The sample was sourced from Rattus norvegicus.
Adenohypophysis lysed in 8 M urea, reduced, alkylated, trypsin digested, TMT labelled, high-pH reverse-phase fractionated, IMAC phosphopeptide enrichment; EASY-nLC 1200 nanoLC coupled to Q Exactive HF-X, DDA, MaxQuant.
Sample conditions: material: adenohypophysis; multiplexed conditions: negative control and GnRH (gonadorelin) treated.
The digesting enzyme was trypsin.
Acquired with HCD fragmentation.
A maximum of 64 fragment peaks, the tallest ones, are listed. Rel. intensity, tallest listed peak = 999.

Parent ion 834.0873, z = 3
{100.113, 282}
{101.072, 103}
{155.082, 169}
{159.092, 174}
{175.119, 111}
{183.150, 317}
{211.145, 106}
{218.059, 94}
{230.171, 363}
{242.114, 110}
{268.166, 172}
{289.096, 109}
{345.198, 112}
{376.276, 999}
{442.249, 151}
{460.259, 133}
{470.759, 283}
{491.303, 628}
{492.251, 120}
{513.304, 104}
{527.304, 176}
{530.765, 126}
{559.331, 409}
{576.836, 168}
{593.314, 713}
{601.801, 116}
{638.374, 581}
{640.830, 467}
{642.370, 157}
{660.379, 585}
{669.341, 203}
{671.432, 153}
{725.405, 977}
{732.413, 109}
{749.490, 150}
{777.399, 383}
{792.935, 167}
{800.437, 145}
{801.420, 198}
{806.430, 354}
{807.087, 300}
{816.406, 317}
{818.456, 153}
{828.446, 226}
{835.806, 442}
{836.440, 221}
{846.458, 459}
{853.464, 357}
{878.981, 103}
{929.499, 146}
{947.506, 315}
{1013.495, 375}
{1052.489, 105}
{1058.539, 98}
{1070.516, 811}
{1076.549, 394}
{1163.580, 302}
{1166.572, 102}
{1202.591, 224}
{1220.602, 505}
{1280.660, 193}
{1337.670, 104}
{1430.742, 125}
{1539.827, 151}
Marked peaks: 376.276 y1, 725.405 y4, 1070.516 y7, 491.303 y2, 660.379 b4, 638.374 y3, 1220.602 b9, 640.830 y9^2+, 846.458 b5, 559.331 b3, 1076.549 b7, 1013.495 y6, 230.171 intact tag, 853.464 y5, 183.150 internal PL-CO, 947.506 b6, 1163.580 b8, 828.446 b5-H2O, 1202.591 b9-H2O, 836.440 y5-NH3, 669.341 y10^2+, 1280.660 y9, 159.092 Imm-W, 268.166 internal GPL, 155.082 internal GP, 642.370 b4-H2O, 442.249 b2-H2O, 929.499 b6-H2O, 460.259 b2, 1430.742 b11, 242.114 internal SGP, 289.096 internal C[Carbamidomethyl]Q, 211.145 internal PL, 1337.670 y10, 101.072 Imm-Q, 1166.572 y8-NH3, 1058.539 b7-H2O, 218.059 internal GC[Carbamidomethyl]
Sequences that fit:
  [TMT6plex]-ETVTWTESGPLGC[Carbamidomethyl]QSFDK[TMT6plex] [99%]
Formula: C104[13C]8H172N24[15N]2O36S; Matched intensity: 68%; Bond coverage: 15 of 17; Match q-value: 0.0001; Protein: Similar to sphingosine kinase type 1-interacting protein (Predicted) (Sphkap, A6JWC2); Protein positions: 761-778; Measured neutral mass: 2499.240 Da